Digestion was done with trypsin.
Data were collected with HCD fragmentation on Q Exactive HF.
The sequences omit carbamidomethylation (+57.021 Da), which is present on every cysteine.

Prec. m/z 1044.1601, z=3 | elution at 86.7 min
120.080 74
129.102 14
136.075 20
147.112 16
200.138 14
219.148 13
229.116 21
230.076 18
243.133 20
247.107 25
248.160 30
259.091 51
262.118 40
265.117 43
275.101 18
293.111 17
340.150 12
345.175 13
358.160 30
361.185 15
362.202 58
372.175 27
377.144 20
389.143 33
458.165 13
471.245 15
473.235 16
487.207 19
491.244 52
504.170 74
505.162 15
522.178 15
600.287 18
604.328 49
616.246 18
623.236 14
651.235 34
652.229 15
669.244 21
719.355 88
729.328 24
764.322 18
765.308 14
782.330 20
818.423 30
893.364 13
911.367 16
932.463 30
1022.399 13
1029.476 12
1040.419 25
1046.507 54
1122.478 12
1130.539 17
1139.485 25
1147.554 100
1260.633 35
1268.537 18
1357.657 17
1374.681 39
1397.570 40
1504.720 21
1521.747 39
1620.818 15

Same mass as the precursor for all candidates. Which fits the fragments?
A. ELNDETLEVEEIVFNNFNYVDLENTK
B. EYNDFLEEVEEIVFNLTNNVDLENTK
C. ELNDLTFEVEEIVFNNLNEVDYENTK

Choice B, EYNDFLEEVEEIVFNLTNNVDLENTK. How many b and y ions match? 8 for A, 23 for B and 5 for C.

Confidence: 0.99
Explained peaks: 120.080 immonium F; 129.102 y1-H2O; 136.075 immonium Y; 147.112 y1; 229.116 EV internal; 230.076 ND internal; 243.133 LE internal; 248.160 y2; 259.091 EE internal; 262.118 FN internal; 265.117 a2; 275.101 b2-H2O; 293.111 b2; 340.150 EEV-H2O internal; 345.175 y3-NH3; 358.160 EEV internal; 361.185 VFN internal; 362.202 y3; 372.175 LEE internal; 377.144 NDF internal; 389.143 b3-H2O; 471.245 LEEV internal; 473.235 y4-H2O; 491.244 y4; 504.170 b4-H2O; 522.178 b4; 604.328 y5; 651.235 b5-H2O; 669.244 b5; 719.355 y6; 764.322 b6-H2O; 765.308 b6-NH3; 782.330 b6; 818.423 y7; 893.364 b7-H2O; 911.367 b7; 932.463 y8; 1022.399 b8-H2O; 1029.476 y9-NH3; 1040.419 b8; 1046.507 y9; 1139.485 b9; 1147.554 y10; 1260.633 y11; 1268.537 b10; 1357.657 y12-NH3; 1374.681 y12; 1397.570 b11; 1504.720 y13-NH3; 1521.747 y13; 1620.818 y14